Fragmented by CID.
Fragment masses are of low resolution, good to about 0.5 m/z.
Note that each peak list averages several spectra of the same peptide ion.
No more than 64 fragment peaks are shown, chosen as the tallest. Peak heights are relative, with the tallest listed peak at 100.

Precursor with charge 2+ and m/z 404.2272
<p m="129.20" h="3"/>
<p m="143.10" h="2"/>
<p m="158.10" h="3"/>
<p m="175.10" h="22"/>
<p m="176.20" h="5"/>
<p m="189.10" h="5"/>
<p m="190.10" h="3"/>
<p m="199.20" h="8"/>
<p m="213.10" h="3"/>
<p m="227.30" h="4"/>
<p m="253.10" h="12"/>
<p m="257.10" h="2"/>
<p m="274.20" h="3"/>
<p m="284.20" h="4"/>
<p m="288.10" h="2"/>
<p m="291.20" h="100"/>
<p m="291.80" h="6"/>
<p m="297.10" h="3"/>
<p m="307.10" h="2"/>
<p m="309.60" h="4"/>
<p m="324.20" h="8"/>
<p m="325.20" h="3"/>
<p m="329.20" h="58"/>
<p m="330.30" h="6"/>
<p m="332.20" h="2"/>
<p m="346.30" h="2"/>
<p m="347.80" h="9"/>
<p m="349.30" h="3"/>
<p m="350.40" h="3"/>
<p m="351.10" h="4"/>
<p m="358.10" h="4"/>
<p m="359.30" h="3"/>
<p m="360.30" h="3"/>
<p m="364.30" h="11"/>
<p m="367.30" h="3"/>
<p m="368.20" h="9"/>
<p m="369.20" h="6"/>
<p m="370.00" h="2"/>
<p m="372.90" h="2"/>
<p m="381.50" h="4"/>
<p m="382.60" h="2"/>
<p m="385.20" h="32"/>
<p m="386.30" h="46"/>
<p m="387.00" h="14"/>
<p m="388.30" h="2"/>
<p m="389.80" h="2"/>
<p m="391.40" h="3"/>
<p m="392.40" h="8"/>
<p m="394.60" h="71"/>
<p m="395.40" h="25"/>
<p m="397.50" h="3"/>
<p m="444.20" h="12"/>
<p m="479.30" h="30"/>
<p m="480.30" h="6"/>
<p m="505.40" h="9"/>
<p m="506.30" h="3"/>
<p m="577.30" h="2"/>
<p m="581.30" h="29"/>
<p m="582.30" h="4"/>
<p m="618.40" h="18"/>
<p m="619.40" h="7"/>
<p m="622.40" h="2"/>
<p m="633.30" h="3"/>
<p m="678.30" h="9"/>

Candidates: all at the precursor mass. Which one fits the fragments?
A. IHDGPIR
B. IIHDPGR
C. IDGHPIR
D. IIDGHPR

Result: B, IIHDPGR.

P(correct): 0.98
Peak annotations:
| m/z | ion |
|---|---|
| 291.20 | y5 2+ |
| 329.20 | y3 |
| 479.30 | b4 |
| 581.30 | y5 |
| 175.10 | y1 |
| 444.20 | y4 |
| 364.30 | b3 |
| 347.80 | y6 2+ |
| 199.20 | a2 |
| 480.30 | b4 13C |
| 582.30 | y5 13C |
| 227.30 | b2 |
| 633.30 | b6 |
| 158.10 | y1-NH3 |
| 346.30 | b3-H2O |